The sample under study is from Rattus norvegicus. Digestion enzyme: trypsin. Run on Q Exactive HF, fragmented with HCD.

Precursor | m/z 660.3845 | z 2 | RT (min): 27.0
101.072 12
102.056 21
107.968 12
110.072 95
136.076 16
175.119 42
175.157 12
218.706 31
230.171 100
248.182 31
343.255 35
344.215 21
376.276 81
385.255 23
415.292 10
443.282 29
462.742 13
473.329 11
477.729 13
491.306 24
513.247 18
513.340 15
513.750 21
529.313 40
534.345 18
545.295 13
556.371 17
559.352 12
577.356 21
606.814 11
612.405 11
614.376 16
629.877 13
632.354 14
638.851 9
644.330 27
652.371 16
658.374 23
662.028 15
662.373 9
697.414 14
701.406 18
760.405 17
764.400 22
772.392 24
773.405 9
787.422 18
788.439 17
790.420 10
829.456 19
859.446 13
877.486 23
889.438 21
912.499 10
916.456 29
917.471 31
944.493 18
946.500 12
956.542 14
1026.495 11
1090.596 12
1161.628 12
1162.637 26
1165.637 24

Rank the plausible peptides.
- [+229.1629]-GGVLSADDK[+229.1629] (confident, 99%)

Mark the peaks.
230.171: tag ion
344.215: b2
376.276: y1
415.292: a3
443.282: b3
491.306: y2
556.371: b4
764.400: y5
829.456: b7
877.486: y6
944.493: b8

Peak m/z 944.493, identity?
m/z 944.493 is b8: the first 8 residues (GGVLSADD), charge 1+.